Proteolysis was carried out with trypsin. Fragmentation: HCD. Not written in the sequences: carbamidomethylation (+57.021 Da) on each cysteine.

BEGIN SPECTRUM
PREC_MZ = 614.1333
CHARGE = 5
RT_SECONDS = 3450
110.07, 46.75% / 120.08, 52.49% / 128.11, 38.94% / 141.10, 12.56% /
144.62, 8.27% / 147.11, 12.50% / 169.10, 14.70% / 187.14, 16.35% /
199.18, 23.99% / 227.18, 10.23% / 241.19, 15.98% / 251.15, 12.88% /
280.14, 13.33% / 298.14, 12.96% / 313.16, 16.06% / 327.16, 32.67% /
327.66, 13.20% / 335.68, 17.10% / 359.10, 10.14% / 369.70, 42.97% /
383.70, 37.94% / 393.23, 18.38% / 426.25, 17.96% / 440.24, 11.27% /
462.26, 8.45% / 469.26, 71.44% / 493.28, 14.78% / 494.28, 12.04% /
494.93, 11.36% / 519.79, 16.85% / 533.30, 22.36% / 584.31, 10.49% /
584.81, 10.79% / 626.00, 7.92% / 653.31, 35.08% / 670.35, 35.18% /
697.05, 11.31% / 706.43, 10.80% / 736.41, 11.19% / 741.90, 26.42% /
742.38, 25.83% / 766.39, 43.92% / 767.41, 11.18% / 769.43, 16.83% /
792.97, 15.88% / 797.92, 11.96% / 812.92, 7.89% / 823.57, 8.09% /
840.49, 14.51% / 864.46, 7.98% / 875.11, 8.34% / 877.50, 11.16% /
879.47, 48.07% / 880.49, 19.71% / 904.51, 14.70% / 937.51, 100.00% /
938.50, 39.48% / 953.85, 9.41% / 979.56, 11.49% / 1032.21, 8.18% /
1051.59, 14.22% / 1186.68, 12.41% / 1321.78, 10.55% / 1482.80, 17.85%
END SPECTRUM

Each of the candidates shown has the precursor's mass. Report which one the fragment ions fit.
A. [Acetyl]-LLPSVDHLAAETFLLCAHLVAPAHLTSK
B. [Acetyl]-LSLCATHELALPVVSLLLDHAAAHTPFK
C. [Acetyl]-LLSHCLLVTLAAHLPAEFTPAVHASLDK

Answer: C, [Acetyl]-LLSHCLLVTLAAHLPAEFTPAVHASLDK. Matched b and y ion counts: 2 for A, 1 for B and 21 for C.

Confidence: near certain, 99%
Peak labels: 937.51 y9 | 469.26 y9++ | 120.08 immonium F | 879.47 b7 | 110.07 immonium H | 766.39 b6 | 128.11 a1 | 383.70 b6++ | 670.35 y6 | 653.31 b5 | 327.16 b5++ | 741.90 y14++ | 199.18 int LL-CO | 533.30 y5 | 393.23 int LAAH | 335.68 y6++ | 519.79 y10++ | 769.43 y7 | 241.19 a2 | 792.97 b14++ | 493.28 b4 | 169.10 int PA | 280.14 int AAH | 298.14 int PAE | 251.15 int HL | 141.10 int PA-CO | 147.11 y1 | 494.93 y14+++ | 697.05 y20+++ | 440.24 b7++ | 736.41 b13++ | 584.81 y11-NH3++ | 584.31 y11-H2O++ | 227.18 int LL | 462.26 y4